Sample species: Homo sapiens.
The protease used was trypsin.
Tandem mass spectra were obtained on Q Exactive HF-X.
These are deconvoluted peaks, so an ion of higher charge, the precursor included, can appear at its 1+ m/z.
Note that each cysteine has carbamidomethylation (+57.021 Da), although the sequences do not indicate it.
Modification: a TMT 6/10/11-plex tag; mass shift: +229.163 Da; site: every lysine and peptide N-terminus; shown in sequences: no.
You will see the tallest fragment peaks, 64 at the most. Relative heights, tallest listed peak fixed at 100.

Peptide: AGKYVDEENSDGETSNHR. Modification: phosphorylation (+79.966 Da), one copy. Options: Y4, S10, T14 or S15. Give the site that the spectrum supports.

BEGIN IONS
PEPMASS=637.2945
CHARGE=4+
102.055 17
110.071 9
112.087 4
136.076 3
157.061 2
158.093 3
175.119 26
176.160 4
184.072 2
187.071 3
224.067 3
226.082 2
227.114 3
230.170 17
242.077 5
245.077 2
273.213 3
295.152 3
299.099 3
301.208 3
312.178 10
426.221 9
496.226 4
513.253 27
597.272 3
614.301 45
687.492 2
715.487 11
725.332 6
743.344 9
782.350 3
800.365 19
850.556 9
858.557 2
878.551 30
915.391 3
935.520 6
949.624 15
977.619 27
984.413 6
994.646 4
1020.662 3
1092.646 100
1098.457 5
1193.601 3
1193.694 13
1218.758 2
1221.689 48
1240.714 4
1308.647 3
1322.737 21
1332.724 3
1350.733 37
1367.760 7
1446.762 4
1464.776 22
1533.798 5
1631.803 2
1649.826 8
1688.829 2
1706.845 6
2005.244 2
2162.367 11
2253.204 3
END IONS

The signal assigned to y5 at 614.301, y6 at 743.344 and y7 at 800.365 is compatible with S10 and not with T14. With the modification on S10 there is a fit to y4 at 513.253, y5 at 614.301 and y7 at 800.365; with it on S15 there is not. Putting the modification on S10 matches b6 at 1092.646, b7 at 1221.689 and b8 at 1350.733; putting it on Y4 does not. With the modification at S10, the peptide reads AGKYVDEENS[Phospho]DGETSNHR.

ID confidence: very high, 99%
Annotation: y1 at 175.119 | y2 at 312.178 | y3 at 426.221 | y4 at 513.253 | y5 at 614.301 | y6 at 743.344 | y7 at 800.365 | y8 at 915.391 | b1 at 301.208 | b3 at 715.487 | b4 at 878.551 | b5 at 977.619 | b6 at 1092.646 | b7 at 1221.689 | b8 at 1350.733 | b9 at 1464.776 | y1-NH3 at 158.093 | y2-NH3 at 295.152 | y4-NH3 at 496.226 | y5-NH3 at 597.272 | y6-H2O at 725.332 | y7-H2O at 782.350 | y9-H3PO4 at 984.413 | y10-H3PO4 at 1098.457 | b8-H2O at 1332.724 | b9-H2O at 1446.762 | b10-H3PO4 at 1533.798 | a1 at 273.213 | a3 at 687.492 | a4 at 850.556 | a5 at 949.624 | a7 at 1193.694 | a8 at 1322.737 | internal GE at 187.071 | internal DE at 245.077 | imm. E at 102.055 | imm. H at 110.071 | imm. R-NH3 at 112.087 | imm. Y at 136.076 | cleaved tag at 230.170